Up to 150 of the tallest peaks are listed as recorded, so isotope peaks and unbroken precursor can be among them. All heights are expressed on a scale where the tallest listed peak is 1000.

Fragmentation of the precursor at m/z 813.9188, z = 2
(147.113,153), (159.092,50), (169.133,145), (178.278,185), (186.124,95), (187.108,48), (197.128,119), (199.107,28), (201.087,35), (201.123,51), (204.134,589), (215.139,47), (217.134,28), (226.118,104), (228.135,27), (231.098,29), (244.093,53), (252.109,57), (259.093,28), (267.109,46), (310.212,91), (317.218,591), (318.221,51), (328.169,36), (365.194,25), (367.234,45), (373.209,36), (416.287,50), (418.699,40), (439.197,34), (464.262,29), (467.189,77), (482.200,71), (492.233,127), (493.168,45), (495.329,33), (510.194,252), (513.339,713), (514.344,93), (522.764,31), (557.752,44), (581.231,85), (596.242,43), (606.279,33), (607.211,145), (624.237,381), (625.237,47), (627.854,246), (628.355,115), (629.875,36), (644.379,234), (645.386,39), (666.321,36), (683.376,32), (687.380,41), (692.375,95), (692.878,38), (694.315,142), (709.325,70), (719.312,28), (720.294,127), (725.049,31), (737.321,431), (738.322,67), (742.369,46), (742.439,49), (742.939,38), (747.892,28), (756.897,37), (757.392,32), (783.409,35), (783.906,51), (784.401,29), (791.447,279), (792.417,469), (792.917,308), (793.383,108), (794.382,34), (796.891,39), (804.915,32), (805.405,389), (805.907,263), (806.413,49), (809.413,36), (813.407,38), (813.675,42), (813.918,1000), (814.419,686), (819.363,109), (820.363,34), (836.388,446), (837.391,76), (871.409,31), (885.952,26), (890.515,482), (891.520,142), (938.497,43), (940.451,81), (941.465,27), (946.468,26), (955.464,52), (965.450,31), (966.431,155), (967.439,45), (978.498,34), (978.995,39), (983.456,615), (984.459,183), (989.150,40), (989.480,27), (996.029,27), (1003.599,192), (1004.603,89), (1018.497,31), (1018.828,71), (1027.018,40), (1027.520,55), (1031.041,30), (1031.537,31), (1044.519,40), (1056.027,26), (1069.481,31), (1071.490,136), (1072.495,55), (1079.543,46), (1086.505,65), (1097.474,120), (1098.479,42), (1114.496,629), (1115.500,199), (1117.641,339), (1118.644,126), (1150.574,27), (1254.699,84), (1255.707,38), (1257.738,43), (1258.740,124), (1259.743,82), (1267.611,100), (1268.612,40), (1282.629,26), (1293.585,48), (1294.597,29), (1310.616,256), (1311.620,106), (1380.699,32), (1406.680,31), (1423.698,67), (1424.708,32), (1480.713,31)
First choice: [Carbamyl]-AEEHNIVFMPVIGK [moderate, 75%]; or none of these [very low, 25%]
Observed mass: 1625.823 Da
Explained peaks: y1+ = 147.113; int PV-CO = 169.133; y2-H2O+ = 186.124; y2-NH3+ = 187.108; int PV = 197.128; y2+ = 204.134; int NI = 228.135; int EE-CO = 231.098; b2+ = 244.093; int HN = 252.109; int EE = 259.093; int EH = 267.109; int PVI = 310.212; y3+ = 317.218; y3+ iso1 = 318.221; int MPV = 328.169; int HNI = 365.194; int PVIG = 367.234; y4+ = 416.287; b7++ = 418.699; int HNIV = 464.262; a4+ = 482.200; b8++ = 492.233; b4+ = 510.194; y5+ = 513.339; y5+ iso1 = 514.344; b9++ = 557.752; a5+ = 596.242; b10++ = 606.279; b5-NH3+ = 607.211; b5+ = 624.237; b5+ iso1 = 625.237; y11++ = 627.854; y11++ iso1 = 628.355; y6+ = 644.379; y6+ iso1 = 645.386; y12-H2O++ = 683.376; y12++ = 692.375; y12++ iso1 = 692.878; a6+ = 709.325; b6-H2O+ = 719.312; b6-NH3+ = 720.294; b6+ = 737.321; b6+ iso1 = 738.322; y13-H2O++ = 747.892; y13++ = 756.897; y7+ = 791.447; p-H2O++ = 804.915; p-NH3++ = 805.405; p-NH3++ iso1 = 805.907; p-NH3++ iso2 = 806.413; p++ = 813.918; p++ iso1 = 814.419; b7-NH3+ = 819.363; b7-NH3+ iso1 = 820.363; b7+ = 836.388; b7+ iso1 = 837.391; y8+ = 890.515; y8+ iso1 = 891.520; a8+ = 955.464; b8-H2O+ = 965.450; b8-NH3+ = 966.431; b8-NH3+ iso1 = 967.439; b8+ = 983.456; b8+ iso1 = 984.459; y9+ = 1003.599; y9+ iso1 = 1004.603; a9+ = 1086.505; b9-NH3+ = 1097.474; b9-NH3+ iso1 = 1098.479; b9+ = 1114.496; b9+ iso1 = 1115.500; y10+ = 1117.641; y10+ iso1 = 1118.644; y11+ = 1254.699; y11+ iso1 = 1255.707; a11+ = 1282.629; b11-NH3+ = 1293.585; b11-NH3+ iso1 = 1294.597; b11+ = 1310.616; b11+ iso1 = 1311.620; b12-NH3+ = 1406.680; b12+ = 1423.698; b12+ iso1 = 1424.708; b13+ = 1480.713

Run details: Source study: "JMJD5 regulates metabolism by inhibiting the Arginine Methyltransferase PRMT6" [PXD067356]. The study covers Homo sapiens and Mus musculus. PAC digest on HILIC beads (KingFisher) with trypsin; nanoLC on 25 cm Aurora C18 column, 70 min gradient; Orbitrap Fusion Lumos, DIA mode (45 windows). Conditions of this sample: genotype: JMJD5 catalytically dead mutant. Protease for the digest: trypsin. Note that the data were acquired on Orbitrap Fusion Lumos with HCD fragmentation.